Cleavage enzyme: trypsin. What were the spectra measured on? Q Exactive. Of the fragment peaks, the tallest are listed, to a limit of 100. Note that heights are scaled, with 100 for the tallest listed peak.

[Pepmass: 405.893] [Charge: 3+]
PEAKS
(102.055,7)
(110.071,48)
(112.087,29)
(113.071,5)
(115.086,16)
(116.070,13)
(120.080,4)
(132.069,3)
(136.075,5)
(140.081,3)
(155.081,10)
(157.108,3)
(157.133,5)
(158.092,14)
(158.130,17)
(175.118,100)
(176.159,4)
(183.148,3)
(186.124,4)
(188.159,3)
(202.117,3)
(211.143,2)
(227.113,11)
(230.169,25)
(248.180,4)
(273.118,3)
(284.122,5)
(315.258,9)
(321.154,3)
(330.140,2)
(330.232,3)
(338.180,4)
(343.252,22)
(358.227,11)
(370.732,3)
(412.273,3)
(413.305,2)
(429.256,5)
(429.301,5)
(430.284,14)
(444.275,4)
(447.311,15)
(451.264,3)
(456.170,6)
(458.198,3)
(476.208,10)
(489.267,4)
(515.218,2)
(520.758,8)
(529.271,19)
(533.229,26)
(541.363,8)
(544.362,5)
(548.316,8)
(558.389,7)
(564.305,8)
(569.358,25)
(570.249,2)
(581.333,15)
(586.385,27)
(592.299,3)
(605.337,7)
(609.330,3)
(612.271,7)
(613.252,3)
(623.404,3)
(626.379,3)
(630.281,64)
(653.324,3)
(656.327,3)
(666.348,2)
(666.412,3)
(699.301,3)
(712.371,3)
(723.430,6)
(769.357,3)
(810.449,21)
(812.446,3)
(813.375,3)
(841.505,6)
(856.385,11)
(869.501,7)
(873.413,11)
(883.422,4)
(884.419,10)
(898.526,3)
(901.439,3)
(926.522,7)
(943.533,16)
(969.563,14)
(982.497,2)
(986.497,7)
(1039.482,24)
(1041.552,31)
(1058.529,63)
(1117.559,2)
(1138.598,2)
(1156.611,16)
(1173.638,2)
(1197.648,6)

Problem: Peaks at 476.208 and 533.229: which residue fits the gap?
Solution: The spacing of 57.021 matches glycine (G), whose residue mass is 57.021.

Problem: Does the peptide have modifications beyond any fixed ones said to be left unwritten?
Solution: Affirmative: a TMT 6/10/11-plex tag on the N-terminus.

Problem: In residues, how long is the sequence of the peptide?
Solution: 9 amino acid residues.

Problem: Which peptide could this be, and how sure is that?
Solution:
- (tmt)-ISRPGEGDR	99%

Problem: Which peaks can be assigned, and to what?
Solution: 175.118 (y1 +R), 476.208 (y4 +EGD), 533.229 (y5 +G), 630.281 (y6 +P), 873.413 (y8 +SR), 343.252 (b1 +(tmt)-I), 430.284 (b2 +S), 586.385 (b3 +R), 370.732 (b5^2+ +PG), 869.501 (b6 +E), 926.522 (b7 +G), 1041.552 (b8 +D), 157.108 (y1-H2O), 158.092 (y1-NH3), 273.118 (y2-NH3), 330.140 (y3-NH3), 458.198 (y4-H2O), 515.218 (y5-H2O), 612.271 (y6-H2O), 613.252 (y6-NH3), 769.357 (y7-NH3), 856.385 (y8-NH3), 412.273 (b2-H2O), 569.358 (b3-NH3), 666.412 (b4-NH3), 723.430 (b5-NH3), 315.258 (a1), 558.389 (a3), 841.505 (a6), 898.526 (a7), 155.081 (int PG), 284.122 (int PGE), 456.170 (int PGEGD), 102.055 (imm. E), 112.087 (imm. R-NH3), 230.169 (cleaved tag)

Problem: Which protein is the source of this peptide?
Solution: Poly [ADP-ribose] polymerase (NEMVEDRAFT_v1g9563, A7T241), residues 4 to 12.

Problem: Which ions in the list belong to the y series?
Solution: y1, y4, y5, y6 and y8.

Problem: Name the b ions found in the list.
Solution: b1, b2, b3, b5, b6, b7 and b8.